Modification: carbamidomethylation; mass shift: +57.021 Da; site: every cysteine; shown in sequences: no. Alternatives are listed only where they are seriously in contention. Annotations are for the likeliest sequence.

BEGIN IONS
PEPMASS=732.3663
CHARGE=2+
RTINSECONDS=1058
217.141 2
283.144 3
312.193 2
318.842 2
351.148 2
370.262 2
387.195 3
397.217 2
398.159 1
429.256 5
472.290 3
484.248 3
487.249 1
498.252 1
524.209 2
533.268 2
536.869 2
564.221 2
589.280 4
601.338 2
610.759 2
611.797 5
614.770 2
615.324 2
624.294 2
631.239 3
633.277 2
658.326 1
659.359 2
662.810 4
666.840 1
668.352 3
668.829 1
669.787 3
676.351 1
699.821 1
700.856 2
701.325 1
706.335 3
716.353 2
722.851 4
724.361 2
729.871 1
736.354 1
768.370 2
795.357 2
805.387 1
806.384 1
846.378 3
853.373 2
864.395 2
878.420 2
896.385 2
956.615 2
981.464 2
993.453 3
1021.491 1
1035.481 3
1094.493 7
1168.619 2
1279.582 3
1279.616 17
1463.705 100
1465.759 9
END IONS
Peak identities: 589.280 = y5; 736.354 = y6 +F; 864.395 = y7 +Q; 993.453 = y8 +E; 1094.493 = y9 +T; 611.797 = y10(2+) +K; 1279.616 = y11 +G; 1035.481 = b9
Matches:
1. AIGKTEQFCPNAK: almost certain, 99%
Mods: only the fixed ones
Calculated monoisotopic mass: 1462.7238 Da
Precursor mass error: -4.0 ppm
Matched intensity: 16%
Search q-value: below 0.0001
Taxon: Escherichia coli
Measured neutral mass: 1462.718 Da

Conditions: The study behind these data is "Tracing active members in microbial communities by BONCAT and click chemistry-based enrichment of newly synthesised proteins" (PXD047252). Species listed for the study: Saccharomyces cerevisiae and Escherichia coli str. K-12 substr. W3110. Sample details: extract: newly synthesised protein eluate (amino acid-blocked streptavidin beads). The proteins were cleaved with trypsin. Run on Bruker Daltonics timsTOF series.